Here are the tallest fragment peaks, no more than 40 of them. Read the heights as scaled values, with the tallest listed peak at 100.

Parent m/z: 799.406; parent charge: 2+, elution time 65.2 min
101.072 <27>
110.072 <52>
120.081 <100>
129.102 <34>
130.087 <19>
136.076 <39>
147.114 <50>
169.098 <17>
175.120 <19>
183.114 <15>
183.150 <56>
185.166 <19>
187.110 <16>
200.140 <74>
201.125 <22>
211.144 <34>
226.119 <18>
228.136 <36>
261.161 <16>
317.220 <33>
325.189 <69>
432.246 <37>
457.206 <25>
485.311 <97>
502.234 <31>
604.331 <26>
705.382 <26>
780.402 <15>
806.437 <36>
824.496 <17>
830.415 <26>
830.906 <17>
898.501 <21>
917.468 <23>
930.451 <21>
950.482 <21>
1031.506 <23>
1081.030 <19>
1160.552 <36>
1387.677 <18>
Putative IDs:
* PLNIETENSDPQLK (0.99)
Modifications: none | Elemental formula: C68H112N18O26 | Monoisotopic mass: 1596.7995 Da | Intensity explained: 37% | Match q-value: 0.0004 | Protein: MICOS complex subunit MIC60 (MIC60, P36112) | Location: 134-147 | Protein's organism: Saccharomyces cerevisiae | Termini: one end was not made by the enzyme
Assignments:
101.072  imm Q
129.102  y1-H2O
130.087  y1-NH3
147.114  y1
183.150  a2
211.144  b2
325.189  b3
485.311  y4
930.451  y8
1031.506  y9
1160.552  y10
1387.677  y12

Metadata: Sample species: Saccharomyces cerevisiae. Experimental condition: material: mitochondria; genotype: wild type; method: Orbitrap Exploris 480, DDA positive mode. For digestion, trypsin was used. The fragments were produced by HCD.